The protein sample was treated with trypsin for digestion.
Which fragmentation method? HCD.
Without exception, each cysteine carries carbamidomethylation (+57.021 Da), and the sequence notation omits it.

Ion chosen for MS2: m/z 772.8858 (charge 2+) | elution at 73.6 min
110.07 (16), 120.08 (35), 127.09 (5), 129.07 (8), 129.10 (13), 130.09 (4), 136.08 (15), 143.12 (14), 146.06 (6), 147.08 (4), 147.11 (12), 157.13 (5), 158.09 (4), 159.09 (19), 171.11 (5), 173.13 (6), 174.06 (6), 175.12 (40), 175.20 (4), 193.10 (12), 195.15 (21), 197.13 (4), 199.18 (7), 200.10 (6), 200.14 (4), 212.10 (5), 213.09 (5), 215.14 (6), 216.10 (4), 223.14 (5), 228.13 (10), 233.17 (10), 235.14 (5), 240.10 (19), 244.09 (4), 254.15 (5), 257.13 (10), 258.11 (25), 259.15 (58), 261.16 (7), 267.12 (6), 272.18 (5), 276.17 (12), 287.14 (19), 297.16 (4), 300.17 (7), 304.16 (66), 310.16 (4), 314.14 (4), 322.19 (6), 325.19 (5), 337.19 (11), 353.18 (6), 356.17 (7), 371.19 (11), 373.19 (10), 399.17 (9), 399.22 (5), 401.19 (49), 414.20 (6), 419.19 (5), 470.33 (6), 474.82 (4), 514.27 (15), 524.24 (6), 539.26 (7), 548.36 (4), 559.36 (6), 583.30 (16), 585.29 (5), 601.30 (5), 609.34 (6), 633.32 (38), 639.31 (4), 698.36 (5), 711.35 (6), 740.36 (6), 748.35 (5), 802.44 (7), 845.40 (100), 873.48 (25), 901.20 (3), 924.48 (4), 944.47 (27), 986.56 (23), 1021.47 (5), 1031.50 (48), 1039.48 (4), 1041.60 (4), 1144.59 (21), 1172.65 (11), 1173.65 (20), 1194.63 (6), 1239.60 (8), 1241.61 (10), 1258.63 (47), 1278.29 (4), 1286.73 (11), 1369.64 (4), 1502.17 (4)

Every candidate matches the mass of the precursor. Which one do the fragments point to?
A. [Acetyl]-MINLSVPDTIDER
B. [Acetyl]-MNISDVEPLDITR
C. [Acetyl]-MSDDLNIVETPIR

The peptide is [Acetyl]-MINLSVPDTIDER (A). Matched b and y ions by option: 16 for A, 5 for B and 2 for C.

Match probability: 0.99
Interpreted peaks: a(1) 146.06, y(1)-NH3 158.09, b(1) 174.06, y(1) 175.12, internal VP 197.13, internal IN-CO 200.14, internal PD 213.09, internal TI 215.14, internal IN 228.13, a(2) 259.15, b(2) 287.14, y(2) 304.16, internal PDT 314.14, a(3) 373.19, b(3) 401.19, y(7)-H2O++ 414.20, y(3) 419.19, b(4) 514.27, b(5)-H2O 583.30, b(5) 601.30, y(5) 633.32, y(6) 748.35, y(7) 845.40, y(8) 944.47, y(9) 1031.50, y(10) 1144.59, b(11) 1241.61, y(11) 1258.63